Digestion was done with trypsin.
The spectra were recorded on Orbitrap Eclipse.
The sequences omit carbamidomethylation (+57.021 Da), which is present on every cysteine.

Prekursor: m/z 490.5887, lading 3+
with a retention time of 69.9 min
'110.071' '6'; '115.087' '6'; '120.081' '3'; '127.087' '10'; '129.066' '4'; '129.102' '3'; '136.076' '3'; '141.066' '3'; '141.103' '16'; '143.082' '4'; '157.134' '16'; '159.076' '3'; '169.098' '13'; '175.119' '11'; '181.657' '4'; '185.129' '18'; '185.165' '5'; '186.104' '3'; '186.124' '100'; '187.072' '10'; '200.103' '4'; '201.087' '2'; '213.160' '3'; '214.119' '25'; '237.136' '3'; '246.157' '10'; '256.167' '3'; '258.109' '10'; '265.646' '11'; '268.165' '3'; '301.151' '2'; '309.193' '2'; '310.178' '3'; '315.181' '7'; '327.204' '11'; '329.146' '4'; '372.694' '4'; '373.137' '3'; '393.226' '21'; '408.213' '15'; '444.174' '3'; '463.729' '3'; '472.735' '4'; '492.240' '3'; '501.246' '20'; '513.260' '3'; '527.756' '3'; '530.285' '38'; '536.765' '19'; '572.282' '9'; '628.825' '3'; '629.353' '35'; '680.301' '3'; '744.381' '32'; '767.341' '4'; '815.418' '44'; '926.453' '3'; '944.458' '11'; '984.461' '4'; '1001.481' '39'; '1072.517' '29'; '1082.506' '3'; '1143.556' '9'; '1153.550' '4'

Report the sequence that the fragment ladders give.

Precursor m/z = 490.5887, charge = 3+, neutral mass = 1468.744 Da.

Reading from the C-terminal end, the y series starts at water plus a proton (19.018):
y1 175.119: +156.101 = R
y2 246.157: +71.038 = A
y3 393.226: +147.069 = F
y4 530.285: +137.059 = H
y5 629.353: +99.068 = V
y6 744.381: +115.028 = D
y7 815.418: +71.037 = A
y8 944.458: +129.040 = E
y9 1001.481: +57.023 = G
y10 1072.517: +71.036 = A
y11 1143.556: +71.039 = A
Gap between the last y ion and the whole peptide (MH+): 326.20 = a stretch of undetermined residues

Starting from a proton (1.007), the b series reads from the N-terminus:
b2 214.119: +213.112 = perhaps G + R, or N + V (order unknown)
b3 327.204: +113.085 = L/I

Result: <gap 213.112>LAAGEADVHFAR, incomplete where a mass is shown. Leu and Ile weigh the same, so both are written L.

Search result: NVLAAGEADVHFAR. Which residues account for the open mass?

213.112 = NV (calculated 213.111)
Calculated mass 1468.742 Da; observed 1468.744 Da.

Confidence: 99%
Explained peaks: 110.07 is immonium H, 115.09 is internal AA-28, 120.08 is immonium F, 129.07 is internal AG, 143.08 is internal AA, 157.13 is internal LA-28, 159.08 is internal GE-28, 175.12 is y1, 185.13 is internal LA, 185.17 is internal VL-28, 186.12 is a2, 187.07 is internal GE, 200.10 is internal AAG, 201.09 is internal EA, 213.16 is internal VL, 214.12 is b2, 237.14 is internal VH, 246.16 is y2, 256.17 is internal LAA, 258.11 is internal AGE, 265.65 is y4^2+, 309.19 is b3-18, 310.18 is b3-17, 315.18 is y5^2+, 327.20 is b3, 329.15 is internal AAGE, 372.69 is y6^2+, 373.14 is internal GEAD, 393.23 is y3, 408.21 is y7^2+, 463.73 is y8-18^2+, 472.74 is y8^2+, 492.24 is y9-18^2+, 501.25 is y9^2+, 513.26 is y4-17, 527.76 is y10-18^2+, 530.29 is y4, 536.77 is y10^2+, 572.28 is y11^2+, 628.83 is y12^2+, 629.35 is y5, 744.38 is y6, 815.42 is y7, 926.45 is y8-18, 944.46 is y8, 984.46 is y9-17, 1001.48 is y9, 1072.52 is y10, 1143.56 is y11